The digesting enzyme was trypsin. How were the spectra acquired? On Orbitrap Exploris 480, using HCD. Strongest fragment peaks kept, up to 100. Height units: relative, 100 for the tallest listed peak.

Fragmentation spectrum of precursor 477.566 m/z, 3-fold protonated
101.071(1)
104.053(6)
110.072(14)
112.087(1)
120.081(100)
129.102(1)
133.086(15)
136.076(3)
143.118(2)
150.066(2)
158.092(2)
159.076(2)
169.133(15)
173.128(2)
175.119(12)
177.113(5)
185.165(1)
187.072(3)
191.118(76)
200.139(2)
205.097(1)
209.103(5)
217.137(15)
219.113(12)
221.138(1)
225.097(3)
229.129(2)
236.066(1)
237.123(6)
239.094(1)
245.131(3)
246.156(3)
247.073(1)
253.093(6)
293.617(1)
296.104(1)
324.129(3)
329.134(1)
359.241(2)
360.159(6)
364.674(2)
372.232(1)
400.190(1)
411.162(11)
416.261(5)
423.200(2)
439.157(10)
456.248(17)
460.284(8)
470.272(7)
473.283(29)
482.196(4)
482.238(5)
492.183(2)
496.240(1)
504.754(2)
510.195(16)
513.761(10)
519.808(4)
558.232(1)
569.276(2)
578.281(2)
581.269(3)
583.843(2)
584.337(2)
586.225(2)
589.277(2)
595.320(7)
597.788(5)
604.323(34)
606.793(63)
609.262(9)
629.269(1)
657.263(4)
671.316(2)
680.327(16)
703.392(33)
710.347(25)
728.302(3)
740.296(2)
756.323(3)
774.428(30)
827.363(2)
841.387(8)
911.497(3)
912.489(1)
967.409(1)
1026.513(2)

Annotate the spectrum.
mz,ion
175.119,y1
246.156,y2
359.241,y3
416.261,y4
473.283,y5
604.323,y6
703.392,y7
774.428,y8
456.248,y9²⁺
1026.513,y10
513.761,y10²⁺
578.281,y11²⁺
606.793,y12²⁺
680.327,y13²⁺
219.113,b2
657.263,b6
329.134,b6²⁺
728.302,b7
827.363,b8
158.092,y1-NH3
229.129,y2-NH3
504.754,y10-H2O²⁺
569.276,y11-H2O²⁺
597.788,y12-H2O²⁺
671.316,y13-H2O²⁺
191.118,a2
629.269,a6
159.076,internal GE-CO
187.072,internal GE
205.097,internal FG
209.103,internal HA
225.097,internal DH-CO
253.093,internal DH
324.129,internal DHA
423.200,internal DHAV
439.157,internal GEDH
104.053,imm(M)
110.072,imm(H)
112.087,imm(R-NH3)
120.081,imm(F)

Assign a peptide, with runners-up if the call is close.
{"AFGEDHAVMGGLAR": "99%"}

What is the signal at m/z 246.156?
m/z 246.156, ion y2, the last 2 residues (AR), charge 1+.

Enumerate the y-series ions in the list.
y1, y2, y3, y4, y5, y6, y7, y8, y9, y10, y11, y12 and y13.

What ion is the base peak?
m/z 120.081 is due to imm(F), that is, the immonium ion of phenylalanine.